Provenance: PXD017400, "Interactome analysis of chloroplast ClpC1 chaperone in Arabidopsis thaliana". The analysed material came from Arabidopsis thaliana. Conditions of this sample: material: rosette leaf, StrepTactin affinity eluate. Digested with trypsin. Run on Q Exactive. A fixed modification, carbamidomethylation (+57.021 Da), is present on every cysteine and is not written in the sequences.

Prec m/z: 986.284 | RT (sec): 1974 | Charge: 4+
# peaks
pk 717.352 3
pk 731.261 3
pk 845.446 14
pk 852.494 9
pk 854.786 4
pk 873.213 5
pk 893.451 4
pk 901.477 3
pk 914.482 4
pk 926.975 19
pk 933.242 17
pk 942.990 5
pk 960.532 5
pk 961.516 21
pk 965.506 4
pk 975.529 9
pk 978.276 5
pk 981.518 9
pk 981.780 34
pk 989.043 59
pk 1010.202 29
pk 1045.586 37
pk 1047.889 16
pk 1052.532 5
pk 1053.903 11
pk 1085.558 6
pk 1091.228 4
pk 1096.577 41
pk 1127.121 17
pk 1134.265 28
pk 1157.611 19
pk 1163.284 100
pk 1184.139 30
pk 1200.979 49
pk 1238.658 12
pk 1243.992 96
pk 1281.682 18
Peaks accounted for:
852.494 y16^2
960.532 y18^2
989.043 y19^2
1045.586 y20^2
1127.121 y21^2
1184.139 y22^2
1096.577 y30^3
1134.265 y31^3
1163.284 y32^3
1200.979 y33^3
1243.992 y34^3
933.242 y34^4
1281.682 y35^3
961.516 y35^4
845.446 b15^2
926.975 b16^2
981.780 precursor-H2O^4
Candidates, best first:
- VLELSLEEARQLGHNYIGSEHLLLGLLREGEGVAAR, fairly confident
Modifications: none | Intensity explained: 79% | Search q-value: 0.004 | Stretches of unproven order: E7-H14, S19-E20, H21-R36